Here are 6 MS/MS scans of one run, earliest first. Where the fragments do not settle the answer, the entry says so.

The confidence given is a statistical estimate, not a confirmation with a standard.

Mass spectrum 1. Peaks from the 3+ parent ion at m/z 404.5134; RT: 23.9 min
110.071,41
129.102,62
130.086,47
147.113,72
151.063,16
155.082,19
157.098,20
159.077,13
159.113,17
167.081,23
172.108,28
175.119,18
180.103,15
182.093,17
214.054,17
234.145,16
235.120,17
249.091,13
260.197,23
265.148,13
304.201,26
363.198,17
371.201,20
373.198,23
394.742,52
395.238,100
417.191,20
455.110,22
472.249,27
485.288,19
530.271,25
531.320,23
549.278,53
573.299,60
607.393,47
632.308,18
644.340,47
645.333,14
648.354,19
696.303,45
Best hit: TM(+15.99)GC(+45.99)LATTHSK - near certain, 99%
Theoretical neutral mass: 1210.5145 Da
Precursor error: +3.2 ppm
From protein: 4-aminobutyrate aminotransferase, mitochondrial (Abat, P50554)
Protein positions: 221-231
Residues whose order the peaks leave open: T1-M2, G3-C4
Interpreted peaks: 147.113 [y1]; 129.102 [y1-18]; 573.299 [y5]; 130.086 [y1-17]; 644.340 [y6]; 110.071 [Imm-H]; 472.249 [y4]; 455.110 [b4]; 371.201 [y3]; 234.145 [y2]; 249.091 [b2]

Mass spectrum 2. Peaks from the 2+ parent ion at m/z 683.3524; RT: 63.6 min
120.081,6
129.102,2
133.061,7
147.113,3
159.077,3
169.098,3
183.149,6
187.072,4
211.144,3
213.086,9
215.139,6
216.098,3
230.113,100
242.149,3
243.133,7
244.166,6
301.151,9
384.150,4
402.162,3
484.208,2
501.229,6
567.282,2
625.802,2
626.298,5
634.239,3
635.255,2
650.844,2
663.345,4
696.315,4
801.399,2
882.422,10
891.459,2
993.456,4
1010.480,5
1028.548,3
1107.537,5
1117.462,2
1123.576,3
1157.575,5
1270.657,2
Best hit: ELLQSVEEQYK - near certain, 99%
Theoretical neutral mass: 1364.6824 Da
Precursor error: +5.8 ppm
From protein: Angiopoietin-related protein 3 (Angptl3, F7FHP0)
Protein positions: 177-187
Residues whose order the peaks leave open: E1-L2, S5-V6, E8-Y10
Interpreted peaks: 882.422 [y7]; 243.133 [b2]; 215.139 [a2]; 1010.480 [y8]; 993.456 [y8-17]; 696.315 [y5]; 147.113 [y1]; 1123.576 [y9]; 129.102 [y1-18]; 567.282 [y4]

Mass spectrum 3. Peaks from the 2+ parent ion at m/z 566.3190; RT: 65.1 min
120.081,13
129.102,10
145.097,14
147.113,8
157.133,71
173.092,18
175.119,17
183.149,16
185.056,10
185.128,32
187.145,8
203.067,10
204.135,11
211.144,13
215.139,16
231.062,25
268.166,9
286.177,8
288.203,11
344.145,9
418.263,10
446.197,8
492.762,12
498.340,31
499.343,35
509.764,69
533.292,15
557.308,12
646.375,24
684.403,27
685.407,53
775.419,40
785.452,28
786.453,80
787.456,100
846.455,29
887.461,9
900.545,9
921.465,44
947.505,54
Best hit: ALTAELDTLGK - near certain, 99%
Theoretical neutral mass: 1130.6183 Da
Precursor error: +4.5 ppm
From protein: 17-beta-hydroxysteroid dehydrogenase 13 (Hsd17b13, Q5M875)
Protein positions: 198-208
Residues whose order the peaks leave open: A1-L2, T8-L9
Interpreted peaks: 157.133 [a2]; 947.505 [y9]; 775.419 [y7]; 185.128 [b2]; 846.455 [y8]; 646.375 [y6]; 533.292 [y5]; 557.308 [p-18^2+]; 204.135 [y2]; 129.102 [y1-18]; 418.263 [y4]; 268.166 [b3-18]; 286.177 [b3]; 147.113 [y1]

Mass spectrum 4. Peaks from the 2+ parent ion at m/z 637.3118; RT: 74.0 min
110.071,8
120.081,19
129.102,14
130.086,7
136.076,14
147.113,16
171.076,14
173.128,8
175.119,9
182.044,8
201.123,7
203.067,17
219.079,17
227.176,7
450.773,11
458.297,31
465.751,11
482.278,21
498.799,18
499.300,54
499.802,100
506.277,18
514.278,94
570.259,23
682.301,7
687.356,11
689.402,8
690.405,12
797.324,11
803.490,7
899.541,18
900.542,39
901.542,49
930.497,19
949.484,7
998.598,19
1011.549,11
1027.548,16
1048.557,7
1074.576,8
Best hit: DMPPLM(+15.99)DPTLK - very likely, 90%
Theoretical neutral mass: 1272.6094 Da
Precursor error: -0.3 ppm
From protein: glutathione transferase (Gstt3, A0A8I6GKZ0)
Protein positions: 276-286
Residues whose order the peaks leave open: D1-M2, P4-D7, P8-L10
Interpreted peaks: 514.278 [y9^2+]; 458.297 [y4]; 570.259 [int(PPLM(+15.99)D)]; 482.278 [y9-64^2+]; 930.497 [y8]; 219.079 [a2]; 1027.548 [y9]; 147.113 [y1]; 129.102 [y1-18]; 465.751 [y8^2+]; 130.086 [y1-17]

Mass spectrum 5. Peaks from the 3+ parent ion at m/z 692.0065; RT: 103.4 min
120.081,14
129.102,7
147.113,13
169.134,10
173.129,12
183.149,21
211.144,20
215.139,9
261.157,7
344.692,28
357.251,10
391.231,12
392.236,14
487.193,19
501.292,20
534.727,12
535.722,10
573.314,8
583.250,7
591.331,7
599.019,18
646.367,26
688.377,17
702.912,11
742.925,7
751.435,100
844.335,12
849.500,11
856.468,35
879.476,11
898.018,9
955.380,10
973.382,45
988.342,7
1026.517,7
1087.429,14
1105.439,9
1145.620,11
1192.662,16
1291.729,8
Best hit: (-17.03)-QC(+45.99)AVYHTSSVLPAPPFTAR - toss-up, 60%
Interpreted peaks: 856.468 [y8]; 344.692 [y6^2+]; 688.377 [y6]; 120.081 [Imm-F]; 1087.429 [b10-18]; 1105.439 [b10]; 573.314 [y5-18]; 591.331 [y5]

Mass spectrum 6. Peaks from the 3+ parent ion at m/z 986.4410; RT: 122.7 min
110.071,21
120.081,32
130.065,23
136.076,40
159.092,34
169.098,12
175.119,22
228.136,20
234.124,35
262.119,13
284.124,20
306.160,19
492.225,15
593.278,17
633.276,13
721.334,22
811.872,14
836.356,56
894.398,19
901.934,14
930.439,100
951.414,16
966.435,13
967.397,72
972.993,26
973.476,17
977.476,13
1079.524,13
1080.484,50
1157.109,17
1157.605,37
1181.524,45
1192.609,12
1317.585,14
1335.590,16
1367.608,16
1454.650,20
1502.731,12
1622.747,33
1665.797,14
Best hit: NFPSSC(+45.99)VLGPEGTPASWTLMDQTGEMR - near certain, 99%
Theoretical neutral mass: 2956.2864 Da
Precursor error: +5.0 ppm
From protein: Glycine N-acyltransferase (Glyat, Q5PQT3)
Protein positions: 203-229
Residues whose order the peaks leave open: N1-F2, P3-L8, P10-T13, P14-A15, G24-E25
Interpreted peaks: 967.397 [y8]; 836.356 [y7]; 1080.484 [y9]; 1181.524 [y10]; 234.124 [a2]; 159.092 [Imm-W]; 1622.747 [y14]; 120.081 [Imm-F]; 175.119 [y1]; 721.334 [y6]; 1454.650 [y12]; 284.124 [int(GPE)]; 894.398 [b8]; 306.160 [y2]; 593.278 [y5]; 1367.608 [y11]; 951.414 [b9]; 1335.590 [b13]; 492.225 [y4]; 1317.585 [b13-18]; 811.872 [y14^2+]; 633.276 [int(PSSC(+45.99)VL)]; 262.119 [b2]; 169.098 [int(PA)]

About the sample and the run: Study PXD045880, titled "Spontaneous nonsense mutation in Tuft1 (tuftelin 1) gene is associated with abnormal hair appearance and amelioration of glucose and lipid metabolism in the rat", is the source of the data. The biological source of the sample is Rattus norvegicus. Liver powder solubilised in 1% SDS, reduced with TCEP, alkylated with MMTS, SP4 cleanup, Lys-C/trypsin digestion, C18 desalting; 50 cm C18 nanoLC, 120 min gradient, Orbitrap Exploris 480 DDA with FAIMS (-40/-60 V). Sample details: strain: BXH6 recombinant inbred; material: liver; genotype: Tuft1 nonsense mutant. Digestion of the proteins employed trypsin. The measurements used Orbitrap Exploris 480 as the mass spectrometer and HCD for fragmentation.